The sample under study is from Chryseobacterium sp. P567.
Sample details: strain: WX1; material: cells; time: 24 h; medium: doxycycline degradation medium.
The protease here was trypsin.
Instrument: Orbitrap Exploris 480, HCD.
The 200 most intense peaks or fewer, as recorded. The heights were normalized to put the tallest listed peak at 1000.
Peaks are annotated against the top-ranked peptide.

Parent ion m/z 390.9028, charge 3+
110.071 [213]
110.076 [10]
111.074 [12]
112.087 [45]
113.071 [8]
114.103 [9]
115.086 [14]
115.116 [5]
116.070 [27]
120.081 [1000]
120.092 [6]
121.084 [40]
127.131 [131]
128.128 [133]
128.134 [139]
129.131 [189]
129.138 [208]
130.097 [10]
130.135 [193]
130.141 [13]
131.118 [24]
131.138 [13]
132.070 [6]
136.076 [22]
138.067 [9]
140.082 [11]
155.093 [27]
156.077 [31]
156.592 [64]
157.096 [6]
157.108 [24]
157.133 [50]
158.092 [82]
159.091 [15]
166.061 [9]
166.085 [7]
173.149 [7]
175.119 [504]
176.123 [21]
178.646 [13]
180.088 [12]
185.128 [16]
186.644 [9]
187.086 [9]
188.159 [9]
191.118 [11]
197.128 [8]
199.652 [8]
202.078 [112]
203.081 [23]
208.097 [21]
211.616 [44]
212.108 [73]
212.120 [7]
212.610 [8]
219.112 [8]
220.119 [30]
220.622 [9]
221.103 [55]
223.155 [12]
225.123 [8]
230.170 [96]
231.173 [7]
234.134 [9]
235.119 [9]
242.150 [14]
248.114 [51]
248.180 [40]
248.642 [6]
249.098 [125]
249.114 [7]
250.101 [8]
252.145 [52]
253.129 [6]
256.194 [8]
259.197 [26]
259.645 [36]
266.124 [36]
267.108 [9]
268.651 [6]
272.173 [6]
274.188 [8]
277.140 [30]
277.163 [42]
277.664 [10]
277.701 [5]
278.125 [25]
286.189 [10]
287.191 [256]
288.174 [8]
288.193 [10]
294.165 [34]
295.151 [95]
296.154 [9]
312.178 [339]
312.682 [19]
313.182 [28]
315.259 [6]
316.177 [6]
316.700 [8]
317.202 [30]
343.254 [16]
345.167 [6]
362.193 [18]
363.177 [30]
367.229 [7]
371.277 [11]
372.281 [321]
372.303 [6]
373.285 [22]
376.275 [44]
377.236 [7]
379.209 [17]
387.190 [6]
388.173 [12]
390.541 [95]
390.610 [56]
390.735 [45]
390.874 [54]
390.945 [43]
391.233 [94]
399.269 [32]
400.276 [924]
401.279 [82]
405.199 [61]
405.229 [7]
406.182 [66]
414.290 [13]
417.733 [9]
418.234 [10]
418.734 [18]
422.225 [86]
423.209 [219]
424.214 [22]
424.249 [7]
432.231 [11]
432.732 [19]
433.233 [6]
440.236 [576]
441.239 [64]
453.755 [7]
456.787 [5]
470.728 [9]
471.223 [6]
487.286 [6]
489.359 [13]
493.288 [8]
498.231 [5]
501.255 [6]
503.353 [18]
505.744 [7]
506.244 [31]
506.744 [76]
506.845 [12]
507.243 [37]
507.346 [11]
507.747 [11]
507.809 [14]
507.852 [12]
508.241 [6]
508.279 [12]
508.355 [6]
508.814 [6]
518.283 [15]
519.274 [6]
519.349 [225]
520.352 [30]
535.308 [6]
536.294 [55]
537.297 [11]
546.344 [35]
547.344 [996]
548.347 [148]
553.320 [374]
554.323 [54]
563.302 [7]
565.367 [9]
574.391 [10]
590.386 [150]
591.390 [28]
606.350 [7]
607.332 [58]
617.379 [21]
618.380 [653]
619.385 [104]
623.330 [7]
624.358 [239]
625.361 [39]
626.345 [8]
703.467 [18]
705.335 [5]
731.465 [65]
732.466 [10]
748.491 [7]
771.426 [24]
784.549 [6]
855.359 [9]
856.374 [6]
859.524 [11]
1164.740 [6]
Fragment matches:
  110.071 immonium H
  111.074 immonium H M+1
  112.087 immonium R-NH3
  120.081 immonium F
  121.084 immonium F M+1
  127.131 reporter ion
  128.128 reporter ion
  128.134 reporter ion
  129.131 reporter ion
  129.138 reporter ion
  130.135 reporter ion
  130.141 reporter ion
  131.138 reporter ion
  156.592 y2++
  157.096 y2++ M+1
  157.108 y1-H2O
  157.133 int(AL-CO)
  158.092 y1-NH3
  175.119 y1
  176.123 y1 M+1
  185.128 int(AL)
  191.118 int(FA-CO)
  212.108 y3-NH3++
  212.610 y3-NH3++ M+1
  219.112 int(FA)
  230.170 whole tag
  231.173 whole tag M+1
  242.150 int(LQ)
  259.197 a1
  266.124 int(QH)
  268.651 y4-NH3++
  277.163 y4++
  277.664 y4++ M+1
  287.191 b1
  288.193 b1 M+1
  294.165 y2-H2O
  295.151 y2-NH3
  296.154 y2-NH3 M+1
  312.178 y2
  313.182 y2 M+1
  372.281 a2
  373.285 a2 M+1
  379.209 int(LQH)
  400.276 b2
  401.279 b2 M+1
  422.225 y3-H2O
  423.209 y3-NH3
  424.214 y3-NH3 M+1
  440.236 y3
  441.239 y3 M+1
  519.349 a3
  520.352 a3 M+1
  535.308 y4-H2O
  536.294 y4-NH3
  537.297 y4-NH3 M+1
  547.344 b3
  548.347 b3 M+1
  553.320 y4
  554.323 y4 M+1
  590.386 a4
  591.390 a4 M+1
  607.332 y5-NH3
  618.380 b4
  619.385 b4 M+1
  624.358 y5
  625.361 y5 M+1
  703.467 a5
  731.465 b5
  732.466 b5 M+1
  771.426 y6
  859.524 b6
Best hit: (+229.16)-GLFALQHR
Reliability: 99%
Competing matches: -
Theoretical neutral mass: 1169.6872 Da
Bond coverage: 7 of 7
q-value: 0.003
Observed mass: 1169.687 Da
Specificity: one end was not made by the enzyme